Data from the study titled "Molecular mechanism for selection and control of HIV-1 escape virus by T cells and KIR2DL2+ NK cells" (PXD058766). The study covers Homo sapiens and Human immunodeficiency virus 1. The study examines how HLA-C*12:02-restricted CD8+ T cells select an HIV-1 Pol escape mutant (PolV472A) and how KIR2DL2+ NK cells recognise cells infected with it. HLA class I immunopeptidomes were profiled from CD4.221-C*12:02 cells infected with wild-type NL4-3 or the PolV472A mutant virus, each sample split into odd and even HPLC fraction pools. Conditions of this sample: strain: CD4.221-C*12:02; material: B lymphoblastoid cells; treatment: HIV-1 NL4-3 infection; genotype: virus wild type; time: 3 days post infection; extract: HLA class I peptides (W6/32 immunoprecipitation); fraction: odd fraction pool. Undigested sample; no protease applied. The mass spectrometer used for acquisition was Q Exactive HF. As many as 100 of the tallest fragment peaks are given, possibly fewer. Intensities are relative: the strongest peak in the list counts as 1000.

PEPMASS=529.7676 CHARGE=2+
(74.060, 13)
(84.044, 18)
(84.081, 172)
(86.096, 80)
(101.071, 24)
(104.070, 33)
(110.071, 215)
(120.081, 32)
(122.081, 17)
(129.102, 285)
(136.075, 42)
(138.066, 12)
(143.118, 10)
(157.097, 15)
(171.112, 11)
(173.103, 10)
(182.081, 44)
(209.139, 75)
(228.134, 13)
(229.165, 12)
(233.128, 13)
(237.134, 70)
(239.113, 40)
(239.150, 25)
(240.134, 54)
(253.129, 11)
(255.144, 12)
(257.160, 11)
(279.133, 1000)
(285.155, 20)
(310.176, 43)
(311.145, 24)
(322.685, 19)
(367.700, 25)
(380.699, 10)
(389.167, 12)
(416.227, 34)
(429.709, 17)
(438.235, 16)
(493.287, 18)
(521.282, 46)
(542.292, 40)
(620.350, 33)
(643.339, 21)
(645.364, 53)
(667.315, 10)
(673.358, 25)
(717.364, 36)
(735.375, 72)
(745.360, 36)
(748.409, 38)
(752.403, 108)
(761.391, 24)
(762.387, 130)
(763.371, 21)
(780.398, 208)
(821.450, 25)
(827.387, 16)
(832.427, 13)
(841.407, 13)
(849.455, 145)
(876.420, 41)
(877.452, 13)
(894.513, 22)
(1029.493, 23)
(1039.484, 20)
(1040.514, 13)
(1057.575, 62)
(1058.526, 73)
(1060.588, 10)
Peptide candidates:
* HTKENGLPY	confident, 98%
Modifications: none; Calculated monoisotopic mass: 1057.5193 Da; Share of listed intensity explained: 59%; Source protein: Histone-lysine N-methyltransferase, H3 lysine-79 specific (DOT1L, Q8TEK3); Protein's organism: Homo sapiens; Residues whose order the peaks leave open: H1-T2, K3-G6
Identified fragments:
182.081,y1
279.133,y2
239.113,b2
667.315,b6
780.398,b7
877.452,b8
762.387,b7-H2O
763.371,b7-NH3
752.403,a7
849.455,a8
1058.526,precursor
143.118,int GL-CO
171.112,int GL
285.155,int NGL
74.060,imm T
84.044,imm E-H2O
84.081,imm K-NH3
86.096,imm L/I
110.071,imm H
136.075,imm Y
Probably mixed in: HVNGIVQKY, charge 2, m/z 529.29; its peaks: b2 237.134, y2 310.176, y3 438.235, b5 521.282, b6 620.350, b7 748.409, y7 821.450